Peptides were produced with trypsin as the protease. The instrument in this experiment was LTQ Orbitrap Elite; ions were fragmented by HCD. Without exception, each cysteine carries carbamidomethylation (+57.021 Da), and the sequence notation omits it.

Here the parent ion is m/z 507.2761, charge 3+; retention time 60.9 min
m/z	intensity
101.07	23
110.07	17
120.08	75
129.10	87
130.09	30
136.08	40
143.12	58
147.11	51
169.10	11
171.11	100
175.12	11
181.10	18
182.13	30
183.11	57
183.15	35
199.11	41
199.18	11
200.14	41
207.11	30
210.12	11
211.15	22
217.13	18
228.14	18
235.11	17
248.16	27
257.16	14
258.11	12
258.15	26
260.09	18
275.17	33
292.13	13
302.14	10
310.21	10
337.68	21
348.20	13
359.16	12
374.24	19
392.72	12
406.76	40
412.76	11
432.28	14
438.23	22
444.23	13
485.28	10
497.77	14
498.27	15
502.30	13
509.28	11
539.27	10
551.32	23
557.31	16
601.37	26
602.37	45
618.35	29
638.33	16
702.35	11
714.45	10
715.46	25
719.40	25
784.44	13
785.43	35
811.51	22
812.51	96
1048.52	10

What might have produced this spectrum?
VPFKDDVTGEALTK (99%)

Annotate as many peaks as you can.
120.08,immonium F
129.10,y1-H2O
130.09,y1-NH3
147.11,y1
228.14,b4-NH3++
248.16,y2
432.28,y4
618.35,y6
702.35,b6
719.40,y7
1048.52,y10

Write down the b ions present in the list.
b6.

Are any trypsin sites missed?
The count is 1, after K4.